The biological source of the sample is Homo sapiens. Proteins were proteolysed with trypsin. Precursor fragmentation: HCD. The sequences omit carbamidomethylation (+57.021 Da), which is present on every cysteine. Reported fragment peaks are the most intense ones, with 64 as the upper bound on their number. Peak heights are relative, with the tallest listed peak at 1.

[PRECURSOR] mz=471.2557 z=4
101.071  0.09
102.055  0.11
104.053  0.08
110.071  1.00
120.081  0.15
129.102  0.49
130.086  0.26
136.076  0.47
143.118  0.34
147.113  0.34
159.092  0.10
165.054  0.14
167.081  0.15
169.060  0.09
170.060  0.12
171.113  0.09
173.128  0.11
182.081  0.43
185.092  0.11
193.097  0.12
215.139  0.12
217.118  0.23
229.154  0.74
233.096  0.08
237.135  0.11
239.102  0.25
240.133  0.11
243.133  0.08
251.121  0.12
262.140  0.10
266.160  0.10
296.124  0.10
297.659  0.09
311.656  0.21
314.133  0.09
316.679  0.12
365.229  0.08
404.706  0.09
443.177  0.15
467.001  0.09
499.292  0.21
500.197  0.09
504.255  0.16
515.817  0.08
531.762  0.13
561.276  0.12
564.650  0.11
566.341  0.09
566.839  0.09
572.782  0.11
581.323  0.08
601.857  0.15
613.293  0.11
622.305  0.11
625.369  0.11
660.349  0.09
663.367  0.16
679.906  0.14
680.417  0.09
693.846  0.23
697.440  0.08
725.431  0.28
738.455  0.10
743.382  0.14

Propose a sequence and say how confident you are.
HREAQVSAQHLEVHLK (99%)

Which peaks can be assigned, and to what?
ion	m/z
imm H	110.071
y1-H2O	129.102
y1	147.113
y1-NH3	130.086
b12²⁺	693.846
b5²⁺	311.656
b9²⁺	504.255
b13²⁺	743.382
b10²⁺	572.782
y5	625.369
imm E	102.055
b5	622.305
y6	738.455
b7²⁺	404.706
imm Q	101.071
prec-NH3⁴⁺	467.001
y10²⁺	581.323

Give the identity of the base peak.
Identity of m/z 110.071: imm H - the immonium ion of histidine.

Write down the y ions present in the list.
y1, y5, y6 and y10.

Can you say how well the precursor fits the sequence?
Using the theoretical m/z of 471.2565, one obtains an error of -1.7 ppm.

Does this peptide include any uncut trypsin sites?
1, namely after R2.